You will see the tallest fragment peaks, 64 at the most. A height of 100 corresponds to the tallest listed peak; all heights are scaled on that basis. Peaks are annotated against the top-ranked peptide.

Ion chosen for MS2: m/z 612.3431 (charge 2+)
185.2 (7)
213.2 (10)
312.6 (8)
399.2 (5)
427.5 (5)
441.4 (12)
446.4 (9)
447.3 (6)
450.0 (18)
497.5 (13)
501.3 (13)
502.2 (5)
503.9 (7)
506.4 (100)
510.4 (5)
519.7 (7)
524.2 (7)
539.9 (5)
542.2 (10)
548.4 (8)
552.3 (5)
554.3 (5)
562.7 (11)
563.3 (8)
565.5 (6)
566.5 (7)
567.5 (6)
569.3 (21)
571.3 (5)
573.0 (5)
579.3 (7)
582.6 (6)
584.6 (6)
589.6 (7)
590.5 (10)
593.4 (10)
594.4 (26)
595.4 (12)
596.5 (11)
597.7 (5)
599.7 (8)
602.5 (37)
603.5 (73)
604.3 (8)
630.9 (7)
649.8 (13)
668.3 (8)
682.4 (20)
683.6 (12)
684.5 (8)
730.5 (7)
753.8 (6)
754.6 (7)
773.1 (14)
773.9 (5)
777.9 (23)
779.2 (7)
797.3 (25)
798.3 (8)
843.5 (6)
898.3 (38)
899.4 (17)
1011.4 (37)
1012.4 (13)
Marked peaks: [(185.2, "a2+"), (213.2, "b2+"), (506.4, "y8++"), (524.2, "b5-H2O+"), (542.2, "b5+"), (552.3, "y4-NH3+"), (569.3, "y4+"), (603.5, "parent-H2O++"), (682.4, "y5+"), (797.3, "y6+"), (798.3, "y6+ 13C"), (898.3, "y7+"), (899.4, "y7+ 13C"), (1011.4, "y8+"), (1012.4, "y8+ 13C")]
First choice: VIITDIQEHR
Confidence: firm, 99%
Calculated mass: 1222.6670 Da | Intensity explained: 46% | From protein: Sorbitol dehydrogenase (BEMITA_LOCUS1160, A0A9P0A074) | Position in protein: 203-212 | Precursor neutral mass: 1222.672 Da | Order taken from the database: V1-I2, Q7-R10

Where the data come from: Taxonomy: Bemisia tabaci. Recorded for this sample: material: whole adult insects; medium: cotton seedlings. enzyme=trypsin. MS instrument: LTQ Orbitrap Velos. Fragment tolerance: 0.5 m/z.